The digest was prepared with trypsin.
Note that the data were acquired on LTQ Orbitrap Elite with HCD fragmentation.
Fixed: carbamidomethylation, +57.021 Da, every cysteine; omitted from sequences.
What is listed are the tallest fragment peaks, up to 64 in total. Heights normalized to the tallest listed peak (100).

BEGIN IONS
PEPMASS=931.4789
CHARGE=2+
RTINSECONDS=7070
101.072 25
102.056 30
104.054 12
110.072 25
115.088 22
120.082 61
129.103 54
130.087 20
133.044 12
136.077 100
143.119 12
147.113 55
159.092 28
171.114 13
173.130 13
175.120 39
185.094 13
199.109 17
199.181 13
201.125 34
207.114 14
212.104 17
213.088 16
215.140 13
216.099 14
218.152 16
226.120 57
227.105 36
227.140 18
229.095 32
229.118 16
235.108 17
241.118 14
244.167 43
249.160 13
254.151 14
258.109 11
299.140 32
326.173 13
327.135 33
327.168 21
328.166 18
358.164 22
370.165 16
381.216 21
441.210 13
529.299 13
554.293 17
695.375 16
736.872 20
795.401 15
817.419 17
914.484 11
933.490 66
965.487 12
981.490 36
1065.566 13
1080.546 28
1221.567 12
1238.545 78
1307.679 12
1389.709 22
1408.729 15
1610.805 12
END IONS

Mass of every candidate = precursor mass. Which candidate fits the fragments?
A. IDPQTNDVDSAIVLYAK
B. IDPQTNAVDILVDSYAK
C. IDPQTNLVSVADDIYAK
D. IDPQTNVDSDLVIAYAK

Final answer: C, IDPQTNLVSVADDIYAK. The number of matched b and y ions is 8 for A, 8 for B, 11 for C and 8 for D.

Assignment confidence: high
Fragment matches:
Y immonium: 136.077
y1: 147.113
y1-H2O: 129.103
y9: 981.490
a2: 201.125
y10: 1080.546
Q immonium: 101.072
internal-PQT: 327.168
y3: 381.216
y1-NH3: 130.087
y15++: 817.419
internal-PQTNL: 554.293
b2: 229.118
y2: 218.152
y13: 1408.729
y7: 795.401
b3: 326.173
internal-PQTN: 441.210
y12: 1307.679